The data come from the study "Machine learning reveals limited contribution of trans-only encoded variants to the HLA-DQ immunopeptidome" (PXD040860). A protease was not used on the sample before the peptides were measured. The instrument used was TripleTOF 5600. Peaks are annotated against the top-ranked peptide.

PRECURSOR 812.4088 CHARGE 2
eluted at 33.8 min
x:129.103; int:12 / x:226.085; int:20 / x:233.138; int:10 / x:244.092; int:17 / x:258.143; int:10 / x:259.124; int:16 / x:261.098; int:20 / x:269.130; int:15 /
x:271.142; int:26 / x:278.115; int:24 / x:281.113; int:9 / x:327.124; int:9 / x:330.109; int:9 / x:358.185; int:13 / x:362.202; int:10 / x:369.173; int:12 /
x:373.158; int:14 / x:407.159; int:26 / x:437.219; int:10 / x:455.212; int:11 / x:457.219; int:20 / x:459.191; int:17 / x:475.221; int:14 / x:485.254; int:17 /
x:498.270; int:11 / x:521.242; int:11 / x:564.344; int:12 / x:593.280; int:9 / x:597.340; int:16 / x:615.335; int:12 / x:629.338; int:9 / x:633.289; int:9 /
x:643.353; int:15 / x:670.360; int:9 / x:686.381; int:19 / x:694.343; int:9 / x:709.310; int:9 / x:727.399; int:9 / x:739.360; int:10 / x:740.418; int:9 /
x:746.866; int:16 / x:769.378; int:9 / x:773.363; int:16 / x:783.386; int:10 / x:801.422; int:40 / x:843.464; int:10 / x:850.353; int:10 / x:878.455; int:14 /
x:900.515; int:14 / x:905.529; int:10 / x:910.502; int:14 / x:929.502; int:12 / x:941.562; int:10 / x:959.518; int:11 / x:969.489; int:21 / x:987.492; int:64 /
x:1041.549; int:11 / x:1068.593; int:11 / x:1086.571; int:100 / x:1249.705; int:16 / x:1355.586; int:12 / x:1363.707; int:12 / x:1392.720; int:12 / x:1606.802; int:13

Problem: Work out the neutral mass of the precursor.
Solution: Computed: 1622.803 Da. Method: (m/z − 1.00728) × 2.

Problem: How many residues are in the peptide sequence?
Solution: 14 residues in total.

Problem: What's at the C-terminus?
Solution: Leucine or isoleucine, L/I.

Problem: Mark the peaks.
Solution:
int. SAV 258.143
int. ADW 373.158
int. YNE 407.159
b9-H2O^2 485.254
b5-H2O 498.270
y4-NH3 521.242
b6-H2O 597.340
b6 615.335
b7 686.381
b13^2 746.866
b8-H2O 783.386
b8 801.422
a9 959.518
b9-H2O 969.489
b9 987.492
b10-H2O 1068.593
b10 1086.571
b12 1363.707

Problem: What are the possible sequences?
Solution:
#1 KTQSAVADWVYNEL (99%)

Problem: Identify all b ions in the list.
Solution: b6, b7, b8, b9, b10, b12 and b13.

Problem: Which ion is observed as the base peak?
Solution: m/z 1086.571 is due to b10, that is, the first 10 residues (KTQSAVADWV), charge 1+.

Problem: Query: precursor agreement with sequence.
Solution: Taking 812.4043 as the calculated m/z, the error equals +5.5 ppm.

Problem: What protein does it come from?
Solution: Toll-like receptor 9 (TLR9, Q9NR96), residues 878 to 891.